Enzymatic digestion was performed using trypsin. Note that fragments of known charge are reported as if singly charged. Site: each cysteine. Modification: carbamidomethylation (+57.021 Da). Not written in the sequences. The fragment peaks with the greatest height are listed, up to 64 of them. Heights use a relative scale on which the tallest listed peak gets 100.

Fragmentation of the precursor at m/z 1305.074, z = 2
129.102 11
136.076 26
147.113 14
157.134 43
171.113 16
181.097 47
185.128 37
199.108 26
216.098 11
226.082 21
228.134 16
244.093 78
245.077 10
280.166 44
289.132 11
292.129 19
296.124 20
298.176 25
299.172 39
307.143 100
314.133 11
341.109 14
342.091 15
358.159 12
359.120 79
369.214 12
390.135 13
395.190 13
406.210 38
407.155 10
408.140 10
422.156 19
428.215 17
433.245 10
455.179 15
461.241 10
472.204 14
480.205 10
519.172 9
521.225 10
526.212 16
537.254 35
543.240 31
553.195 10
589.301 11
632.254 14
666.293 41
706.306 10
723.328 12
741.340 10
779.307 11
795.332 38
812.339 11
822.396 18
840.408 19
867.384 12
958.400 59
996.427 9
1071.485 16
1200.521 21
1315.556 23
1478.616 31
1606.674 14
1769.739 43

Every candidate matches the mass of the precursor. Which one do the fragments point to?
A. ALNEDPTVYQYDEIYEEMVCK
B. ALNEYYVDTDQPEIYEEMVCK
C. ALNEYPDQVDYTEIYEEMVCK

A, peptide ALNEDPTVYQYDEIYEEMVCK. Matched b and y ions stand at 19 for A, 12 for B and 12 for C.

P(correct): 99%
Explained peaks: y1 +K at 147.113, y2 +C at 307.143, y3 +V at 406.210, y4 +M at 537.254, y5 +E at 666.293, y6 +E at 795.332, y7 +Y at 958.400, y8 +I at 1071.485, y9 +E at 1200.521, y10 +D at 1315.556, y11 +Y at 1478.616, y12 +Q at 1606.674, y13 +Y at 1769.739, b2 +AL at 185.128, b3 +N at 299.172, b4 +E at 428.215, b5 +D at 543.240, b7 +PT at 741.340, b8 +V at 840.408, y1-18 at 129.102, y2-18 at 289.132, b5-17 at 526.212, b7-18 at 723.328, b8-18 at 822.396, a2 at 157.134, internal PT-28 at 171.113, internal PT-18 at 181.097, internal PT at 199.108, internal NE-28 at 216.098, internal NE-18 at 226.082, internal LN at 228.134, internal NE at 244.093, internal ED at 245.077, internal PTV-18 at 280.166, internal YQ at 292.129, internal DPT-18 at 296.124, internal PTV at 298.176, internal DPT at 314.133, internal NED-18 at 341.109, internal DEI at 358.159, internal NED at 359.120, internal EEM at 390.135, internal QYD at 407.155, internal YDE at 408.140, internal YEE at 422.156, internal PTVY at 461.241, internal LNED at 472.204, internal YDEI at 521.225, internal YEEM at 553.195, internal PTVYQ at 589.301, imm(Y) at 136.076